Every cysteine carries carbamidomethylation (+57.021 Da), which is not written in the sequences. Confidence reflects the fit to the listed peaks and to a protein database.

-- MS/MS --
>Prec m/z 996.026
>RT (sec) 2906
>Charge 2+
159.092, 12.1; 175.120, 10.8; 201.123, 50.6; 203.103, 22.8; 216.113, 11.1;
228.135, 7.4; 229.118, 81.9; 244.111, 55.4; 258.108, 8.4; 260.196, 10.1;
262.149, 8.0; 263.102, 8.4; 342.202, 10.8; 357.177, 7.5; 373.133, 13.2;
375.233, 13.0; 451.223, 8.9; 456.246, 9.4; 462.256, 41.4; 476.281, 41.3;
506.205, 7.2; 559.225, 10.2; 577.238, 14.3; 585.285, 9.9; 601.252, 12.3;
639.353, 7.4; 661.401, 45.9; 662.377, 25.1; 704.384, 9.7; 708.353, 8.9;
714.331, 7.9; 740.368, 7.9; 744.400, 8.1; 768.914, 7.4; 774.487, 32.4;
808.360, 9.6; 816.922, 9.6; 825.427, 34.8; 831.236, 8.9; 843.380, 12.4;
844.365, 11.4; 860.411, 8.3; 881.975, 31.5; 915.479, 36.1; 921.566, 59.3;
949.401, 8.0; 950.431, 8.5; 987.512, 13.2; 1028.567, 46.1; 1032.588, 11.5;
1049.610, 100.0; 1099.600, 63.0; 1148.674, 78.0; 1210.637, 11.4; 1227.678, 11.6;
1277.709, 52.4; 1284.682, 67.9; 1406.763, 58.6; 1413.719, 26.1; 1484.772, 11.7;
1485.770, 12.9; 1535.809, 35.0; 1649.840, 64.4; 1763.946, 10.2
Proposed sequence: DIINEEEVQFLKTLSRG [confident]
Modifications: none; Molecular formula: C87H143N23O30; Calculated mass: 1990.0371 Da; Backbone bonds with an ion: 10 of 16; Protein: Alanine--tRNA ligase, cytoplasmic (AARS1, P49588); Protein positions: 373-389; Taxon: Homo sapiens; Neutral mass: 1990.037 Da; Order not fixed by the main ion series: D1-I2, K12-G17
Peak identities:
661.401 → y6
774.487 → y7
921.566 → y8
1049.610 → y9
1148.674 → y10
1277.709 → y11
639.353 → y11 2+
1406.763 → y12
1535.809 → y13
1649.840 → y14
825.427 → y14 2+
881.975 → y15 2+
229.118 → b2
342.202 → b3
456.246 → b4
585.285 → b5
714.331 → b6
843.380 → b7
1032.588 → y9-NH3
816.922 → y14-NH3 2+
201.123 → a2
987.512 → precursor-NH3 2+
228.135 → int IN
357.177 → int INE
373.133 → int NEE

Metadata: The sample comes from Homo sapiens. The sample: run type: fraction series; strain: Hep3B; material: cells; health: hepatocellular carcinoma; method: Q Exactive, data-dependent LC-MS/MS; fraction: fraction 5. Fragmented using HCD.